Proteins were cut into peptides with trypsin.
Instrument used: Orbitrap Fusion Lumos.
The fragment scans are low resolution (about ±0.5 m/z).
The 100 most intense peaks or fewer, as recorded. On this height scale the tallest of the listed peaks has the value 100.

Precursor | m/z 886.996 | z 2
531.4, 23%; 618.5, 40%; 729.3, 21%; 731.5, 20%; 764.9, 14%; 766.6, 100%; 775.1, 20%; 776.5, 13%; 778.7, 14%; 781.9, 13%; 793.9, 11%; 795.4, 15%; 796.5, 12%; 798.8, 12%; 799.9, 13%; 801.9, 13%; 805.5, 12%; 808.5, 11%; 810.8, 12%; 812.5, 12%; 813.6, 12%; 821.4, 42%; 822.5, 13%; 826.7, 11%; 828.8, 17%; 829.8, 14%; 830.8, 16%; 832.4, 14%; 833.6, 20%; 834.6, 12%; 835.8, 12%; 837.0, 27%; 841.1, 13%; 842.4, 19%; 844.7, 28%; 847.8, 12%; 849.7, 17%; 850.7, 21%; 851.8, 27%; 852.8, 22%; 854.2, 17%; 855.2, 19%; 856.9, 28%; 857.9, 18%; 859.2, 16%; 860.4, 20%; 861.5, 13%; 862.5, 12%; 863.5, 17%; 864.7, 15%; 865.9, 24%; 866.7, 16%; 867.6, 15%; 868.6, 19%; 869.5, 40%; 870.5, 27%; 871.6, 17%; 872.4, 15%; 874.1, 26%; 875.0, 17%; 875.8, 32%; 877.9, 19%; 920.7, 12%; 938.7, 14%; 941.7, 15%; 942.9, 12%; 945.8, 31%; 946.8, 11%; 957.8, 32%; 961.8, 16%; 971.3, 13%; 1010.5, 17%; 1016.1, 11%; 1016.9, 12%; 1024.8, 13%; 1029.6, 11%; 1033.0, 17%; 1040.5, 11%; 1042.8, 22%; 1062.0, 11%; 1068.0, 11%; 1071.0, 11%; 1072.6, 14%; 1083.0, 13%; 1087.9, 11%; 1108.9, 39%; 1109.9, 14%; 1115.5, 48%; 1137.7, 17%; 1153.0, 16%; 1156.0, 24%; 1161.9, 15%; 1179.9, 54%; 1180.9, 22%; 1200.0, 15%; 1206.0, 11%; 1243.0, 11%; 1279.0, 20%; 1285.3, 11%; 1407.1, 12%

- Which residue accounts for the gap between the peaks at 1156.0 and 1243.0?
  Subtraction gives 87.0, which matches the residue mass of serine (S) (87.0).

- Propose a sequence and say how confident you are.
  LGPVQVAYTLLSPASEK - very high

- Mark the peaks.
  531.4 y5 | 618.5 y6 | 731.5 y7 | 844.7 y8 | 945.8 y9 | 1108.9 y10 | 1179.9 y11 | 1279.0 y12 | 1407.1 y13 | 828.8 b8 | 1042.8 b10 | 1156.0 b11 | 1243.0 b12 | 1024.8 b10-H2O | 946.8 y9 iso1 | 1109.9 y10 iso1 | 1180.9 y11 iso1